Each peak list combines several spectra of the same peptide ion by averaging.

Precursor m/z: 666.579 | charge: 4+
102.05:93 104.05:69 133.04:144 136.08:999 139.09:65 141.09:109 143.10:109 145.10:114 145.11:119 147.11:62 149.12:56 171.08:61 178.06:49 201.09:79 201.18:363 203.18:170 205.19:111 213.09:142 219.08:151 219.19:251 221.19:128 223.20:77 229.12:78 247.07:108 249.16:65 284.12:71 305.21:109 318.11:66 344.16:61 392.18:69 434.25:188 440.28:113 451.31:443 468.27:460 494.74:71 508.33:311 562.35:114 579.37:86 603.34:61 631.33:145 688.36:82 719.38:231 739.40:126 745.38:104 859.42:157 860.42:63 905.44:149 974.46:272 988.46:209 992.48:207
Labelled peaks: 102.05 E immonium; 104.05 M immonium; 133.04 C(cam) immonium; 136.08 Y immonium; 201.09 int. AE; 219.08 int. DM-CO; 229.12 int. ID; 247.07 int. DM; 305.21 intact tag; 318.11 int. DMA; 392.18 int. YID; 440.28 a1; 451.31 y1; 468.27 b1; 494.74 y14++++; 562.35 y2-NH3; 579.37 y2; 603.34 a2; 631.33 b2; 688.36 b3; 739.40 y3; 745.38 b4; 859.42 b5; 860.42 b5 iso1; 988.46 b6
Interpretation: (itraq8)-YYGGNEYIDMAETLC(cam)QK(itraq8) [0.99]
Modifications: an iTRAQ 8-plex tag on the N-terminus, carbamidomethylation on C15 and an iTRAQ 8-plex tag on K17
Calculated monoisotopic mass: 2662.2868 Da
Cleavages seen: 9 of 16
Residues the ladder does not order: Y7-L14

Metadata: Origin (species): Arabidopsis thaliana. Fragmentation by HCD.